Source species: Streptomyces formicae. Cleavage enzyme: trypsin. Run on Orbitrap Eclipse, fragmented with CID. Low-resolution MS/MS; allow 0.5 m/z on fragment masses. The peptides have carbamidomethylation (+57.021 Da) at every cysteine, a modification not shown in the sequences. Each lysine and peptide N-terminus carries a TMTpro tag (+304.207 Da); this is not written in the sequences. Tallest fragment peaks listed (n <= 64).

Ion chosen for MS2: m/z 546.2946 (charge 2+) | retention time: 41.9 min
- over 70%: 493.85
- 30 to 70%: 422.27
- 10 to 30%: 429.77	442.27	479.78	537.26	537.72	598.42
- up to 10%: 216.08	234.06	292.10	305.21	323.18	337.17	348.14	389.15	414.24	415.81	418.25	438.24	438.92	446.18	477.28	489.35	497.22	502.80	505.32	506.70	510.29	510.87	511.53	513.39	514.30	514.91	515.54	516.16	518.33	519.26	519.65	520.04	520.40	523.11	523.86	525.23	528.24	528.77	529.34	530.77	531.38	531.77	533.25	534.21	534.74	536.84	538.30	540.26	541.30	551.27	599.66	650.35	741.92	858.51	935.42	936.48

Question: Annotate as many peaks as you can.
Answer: y(6) at 650.35; b(1) at 442.27; b(2) at 541.30; b(3) at 598.42; b(5) at 858.51; b(5)²⁺ at 429.77; b(6)²⁺ at 493.85; y(2)-H2O at 216.08; y(5)-NH3 at 534.21; a(2) at 513.39; prec-H2O²⁺ at 537.26

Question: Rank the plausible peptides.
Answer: HVGPYQS 0.95

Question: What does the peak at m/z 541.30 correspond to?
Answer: m/z 541.30 is b(2): the first 2 residues (HV), charge 1+.

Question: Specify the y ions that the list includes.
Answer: y6.

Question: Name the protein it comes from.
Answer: Polyketide chain length factor (KY5_6668c, A0A291QJK1), residues 128 to 134.